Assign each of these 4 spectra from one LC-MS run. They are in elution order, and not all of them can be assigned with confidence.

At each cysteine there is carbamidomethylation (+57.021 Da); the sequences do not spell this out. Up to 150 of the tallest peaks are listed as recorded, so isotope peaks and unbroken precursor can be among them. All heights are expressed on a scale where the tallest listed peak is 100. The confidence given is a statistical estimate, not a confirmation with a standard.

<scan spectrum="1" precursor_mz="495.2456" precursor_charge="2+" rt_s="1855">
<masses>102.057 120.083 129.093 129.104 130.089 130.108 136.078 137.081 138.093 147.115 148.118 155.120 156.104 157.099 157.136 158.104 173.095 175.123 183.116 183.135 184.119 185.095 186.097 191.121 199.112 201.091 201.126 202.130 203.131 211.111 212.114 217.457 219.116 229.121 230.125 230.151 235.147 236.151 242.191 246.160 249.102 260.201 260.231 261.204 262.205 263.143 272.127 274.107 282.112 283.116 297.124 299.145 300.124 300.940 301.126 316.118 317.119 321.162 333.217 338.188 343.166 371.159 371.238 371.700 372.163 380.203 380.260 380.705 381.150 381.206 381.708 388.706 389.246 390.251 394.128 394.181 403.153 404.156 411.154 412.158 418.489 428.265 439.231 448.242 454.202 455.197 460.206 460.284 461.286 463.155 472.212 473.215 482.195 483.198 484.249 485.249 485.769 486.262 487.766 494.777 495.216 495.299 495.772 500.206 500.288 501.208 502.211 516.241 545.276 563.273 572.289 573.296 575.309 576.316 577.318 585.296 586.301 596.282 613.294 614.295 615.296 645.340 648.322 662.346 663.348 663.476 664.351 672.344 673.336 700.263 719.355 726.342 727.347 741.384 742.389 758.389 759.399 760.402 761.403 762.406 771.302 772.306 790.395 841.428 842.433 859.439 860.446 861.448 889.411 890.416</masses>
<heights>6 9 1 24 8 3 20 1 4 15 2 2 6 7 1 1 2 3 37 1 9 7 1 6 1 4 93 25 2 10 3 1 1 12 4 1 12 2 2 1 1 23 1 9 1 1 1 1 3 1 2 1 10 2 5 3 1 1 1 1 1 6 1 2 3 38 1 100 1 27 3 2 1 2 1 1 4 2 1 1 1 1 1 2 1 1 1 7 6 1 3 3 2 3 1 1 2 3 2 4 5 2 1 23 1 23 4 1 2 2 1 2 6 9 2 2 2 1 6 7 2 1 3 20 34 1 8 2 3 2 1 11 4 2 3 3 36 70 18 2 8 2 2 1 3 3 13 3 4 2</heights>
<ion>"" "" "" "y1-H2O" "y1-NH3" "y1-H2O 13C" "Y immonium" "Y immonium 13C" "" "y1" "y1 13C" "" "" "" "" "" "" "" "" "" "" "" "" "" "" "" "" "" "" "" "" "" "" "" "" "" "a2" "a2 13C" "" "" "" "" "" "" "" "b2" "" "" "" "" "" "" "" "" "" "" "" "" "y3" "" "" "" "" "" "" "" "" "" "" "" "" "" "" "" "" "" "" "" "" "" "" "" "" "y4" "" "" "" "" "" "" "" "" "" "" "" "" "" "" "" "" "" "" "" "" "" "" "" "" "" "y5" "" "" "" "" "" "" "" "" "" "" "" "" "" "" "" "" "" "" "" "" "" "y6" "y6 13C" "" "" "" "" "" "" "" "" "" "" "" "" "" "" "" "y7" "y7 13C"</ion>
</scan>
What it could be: {"VYYDDSVK with an M+1 precursor": "90%"}
PTMs: none | Elemental formula: C45H65N9O16 | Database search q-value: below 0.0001 | Observed mass: 988.477 Da (M+1 peak)

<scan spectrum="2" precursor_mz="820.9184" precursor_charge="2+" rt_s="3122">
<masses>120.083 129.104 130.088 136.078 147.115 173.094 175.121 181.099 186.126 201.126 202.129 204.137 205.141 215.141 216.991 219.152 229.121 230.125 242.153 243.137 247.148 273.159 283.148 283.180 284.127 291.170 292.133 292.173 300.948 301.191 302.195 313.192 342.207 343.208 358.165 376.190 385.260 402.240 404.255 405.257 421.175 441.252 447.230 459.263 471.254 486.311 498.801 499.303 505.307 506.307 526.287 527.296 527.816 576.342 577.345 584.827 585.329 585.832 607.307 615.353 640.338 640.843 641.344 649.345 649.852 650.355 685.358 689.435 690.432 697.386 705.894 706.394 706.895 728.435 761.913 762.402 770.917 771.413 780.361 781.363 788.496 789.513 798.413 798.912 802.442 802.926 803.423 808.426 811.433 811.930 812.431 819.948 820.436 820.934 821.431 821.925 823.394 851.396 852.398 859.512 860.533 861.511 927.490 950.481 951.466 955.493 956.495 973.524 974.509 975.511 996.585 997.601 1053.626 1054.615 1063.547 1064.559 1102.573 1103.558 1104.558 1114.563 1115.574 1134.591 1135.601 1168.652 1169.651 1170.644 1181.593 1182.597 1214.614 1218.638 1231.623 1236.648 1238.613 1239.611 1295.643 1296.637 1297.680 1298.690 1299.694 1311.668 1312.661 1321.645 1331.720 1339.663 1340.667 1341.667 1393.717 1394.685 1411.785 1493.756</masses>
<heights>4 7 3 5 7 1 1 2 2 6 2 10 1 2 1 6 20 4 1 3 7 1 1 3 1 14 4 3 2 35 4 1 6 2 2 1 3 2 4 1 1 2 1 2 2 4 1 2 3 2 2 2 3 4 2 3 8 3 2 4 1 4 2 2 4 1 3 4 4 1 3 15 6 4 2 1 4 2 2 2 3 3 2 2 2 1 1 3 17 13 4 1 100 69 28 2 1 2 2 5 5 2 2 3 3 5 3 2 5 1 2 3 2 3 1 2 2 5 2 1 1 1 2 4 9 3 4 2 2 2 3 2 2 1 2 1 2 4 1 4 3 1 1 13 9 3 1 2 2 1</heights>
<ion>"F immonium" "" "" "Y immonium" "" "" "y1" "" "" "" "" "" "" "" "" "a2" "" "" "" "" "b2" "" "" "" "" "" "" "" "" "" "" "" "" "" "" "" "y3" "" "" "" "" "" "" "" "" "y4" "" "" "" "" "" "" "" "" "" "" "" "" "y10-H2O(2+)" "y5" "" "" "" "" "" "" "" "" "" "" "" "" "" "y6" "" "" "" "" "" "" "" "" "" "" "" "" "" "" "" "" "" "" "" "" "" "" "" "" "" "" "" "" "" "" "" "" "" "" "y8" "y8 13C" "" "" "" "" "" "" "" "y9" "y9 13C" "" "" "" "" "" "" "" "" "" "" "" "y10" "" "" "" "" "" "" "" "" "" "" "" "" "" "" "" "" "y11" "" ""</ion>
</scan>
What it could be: {"VFYQEN(+0.98)MIETPLR": "85%"}
PTMs: deamidation on N6 | Elemental formula: C74H113N17O23S | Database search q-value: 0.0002 | Observed mass: 1639.822 Da

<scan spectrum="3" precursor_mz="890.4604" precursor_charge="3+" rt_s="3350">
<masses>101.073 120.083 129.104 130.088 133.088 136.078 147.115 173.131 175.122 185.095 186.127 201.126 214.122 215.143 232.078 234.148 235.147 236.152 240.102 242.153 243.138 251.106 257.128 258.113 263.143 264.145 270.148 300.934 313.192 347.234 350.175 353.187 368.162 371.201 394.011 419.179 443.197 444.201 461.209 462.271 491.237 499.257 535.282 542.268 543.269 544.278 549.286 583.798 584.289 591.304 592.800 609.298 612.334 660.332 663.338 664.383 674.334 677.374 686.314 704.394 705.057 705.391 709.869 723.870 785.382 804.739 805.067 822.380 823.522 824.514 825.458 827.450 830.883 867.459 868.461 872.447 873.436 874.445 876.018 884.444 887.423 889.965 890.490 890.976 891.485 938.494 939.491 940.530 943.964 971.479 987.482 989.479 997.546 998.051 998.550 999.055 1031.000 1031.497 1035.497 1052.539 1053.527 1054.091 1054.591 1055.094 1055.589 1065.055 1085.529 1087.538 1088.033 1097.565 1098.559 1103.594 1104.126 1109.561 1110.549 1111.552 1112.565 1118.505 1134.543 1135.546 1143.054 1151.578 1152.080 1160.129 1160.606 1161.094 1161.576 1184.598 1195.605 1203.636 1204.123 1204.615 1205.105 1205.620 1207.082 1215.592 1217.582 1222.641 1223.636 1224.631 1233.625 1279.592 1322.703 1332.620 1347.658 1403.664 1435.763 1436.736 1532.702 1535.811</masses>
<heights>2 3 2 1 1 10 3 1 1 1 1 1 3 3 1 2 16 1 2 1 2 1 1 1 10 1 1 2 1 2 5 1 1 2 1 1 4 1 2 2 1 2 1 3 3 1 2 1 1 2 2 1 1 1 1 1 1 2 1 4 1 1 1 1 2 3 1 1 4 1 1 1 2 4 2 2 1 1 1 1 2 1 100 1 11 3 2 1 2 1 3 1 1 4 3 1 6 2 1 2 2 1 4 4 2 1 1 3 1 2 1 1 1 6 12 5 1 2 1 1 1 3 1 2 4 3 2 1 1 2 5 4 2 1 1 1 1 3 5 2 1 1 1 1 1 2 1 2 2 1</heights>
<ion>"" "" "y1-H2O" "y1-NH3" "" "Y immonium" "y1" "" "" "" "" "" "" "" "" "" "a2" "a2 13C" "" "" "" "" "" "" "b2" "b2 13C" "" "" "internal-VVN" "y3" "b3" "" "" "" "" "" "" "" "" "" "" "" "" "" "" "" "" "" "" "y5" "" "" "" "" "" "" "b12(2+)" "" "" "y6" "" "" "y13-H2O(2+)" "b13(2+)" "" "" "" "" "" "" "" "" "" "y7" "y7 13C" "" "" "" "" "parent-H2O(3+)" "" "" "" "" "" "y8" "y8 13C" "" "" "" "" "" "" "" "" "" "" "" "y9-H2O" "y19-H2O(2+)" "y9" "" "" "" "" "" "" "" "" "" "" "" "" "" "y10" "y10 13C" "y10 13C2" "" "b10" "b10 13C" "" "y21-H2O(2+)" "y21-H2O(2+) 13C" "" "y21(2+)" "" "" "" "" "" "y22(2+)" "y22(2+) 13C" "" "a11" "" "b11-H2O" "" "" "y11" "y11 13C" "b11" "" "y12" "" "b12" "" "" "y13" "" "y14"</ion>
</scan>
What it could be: {"VYSPTDEDKVVNVIGN(+0.98)AYLEDTVK": "85%", "VYSPTDEDKVVN(+0.98)VIGNAYLEDTVK": "10%"}
The doubt is over which residue is modified.
PTMs: deamidation on N16 | Elemental formula: C118H185N27O43 | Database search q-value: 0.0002 | Observed mass: 2668.359 Da

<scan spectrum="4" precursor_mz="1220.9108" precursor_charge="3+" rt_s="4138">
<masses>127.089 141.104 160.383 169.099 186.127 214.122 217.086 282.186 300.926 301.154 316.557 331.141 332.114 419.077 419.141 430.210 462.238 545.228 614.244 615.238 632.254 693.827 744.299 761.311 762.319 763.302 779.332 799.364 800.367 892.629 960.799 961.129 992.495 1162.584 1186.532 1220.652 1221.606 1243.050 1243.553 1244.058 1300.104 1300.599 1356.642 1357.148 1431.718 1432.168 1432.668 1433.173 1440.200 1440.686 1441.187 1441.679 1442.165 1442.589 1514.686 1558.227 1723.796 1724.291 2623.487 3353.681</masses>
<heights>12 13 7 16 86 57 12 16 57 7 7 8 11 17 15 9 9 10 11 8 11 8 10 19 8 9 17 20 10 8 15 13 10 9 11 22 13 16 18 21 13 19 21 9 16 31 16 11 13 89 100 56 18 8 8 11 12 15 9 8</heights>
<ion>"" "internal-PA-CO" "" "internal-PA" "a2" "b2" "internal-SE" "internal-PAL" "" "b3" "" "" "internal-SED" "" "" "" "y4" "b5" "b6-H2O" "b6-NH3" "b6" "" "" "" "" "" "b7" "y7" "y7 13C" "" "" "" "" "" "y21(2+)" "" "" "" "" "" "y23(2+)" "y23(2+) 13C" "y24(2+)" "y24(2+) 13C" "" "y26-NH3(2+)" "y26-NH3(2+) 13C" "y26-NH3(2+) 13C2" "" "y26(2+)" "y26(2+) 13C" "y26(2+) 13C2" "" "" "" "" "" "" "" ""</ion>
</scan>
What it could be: {"NVSEDSFPALINSINNYLSN(+0.98)LHDEGDSSYNSNK with an M+2 precursor": "30%", "NVSEDSFPALINSINN(+0.98)YLSNLHDEGDSSYNSNK with an M+2 precursor": "30%", "NVSEDSFPALINSIN(+0.98)NYLSNLHDEGDSSYNSNK with an M+2 precursor": "25%"}
Observed mass: 3659.711 Da (M+2 peak)

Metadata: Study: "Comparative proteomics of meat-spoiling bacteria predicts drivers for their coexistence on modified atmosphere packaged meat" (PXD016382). Sample details: material: bacterial cells; medium: meat simulation medium; time: exponential growth phase. Peptides were generated by digestion with trypsin. MS2 spectra: HCD, acquired on Q Exactive HF-X.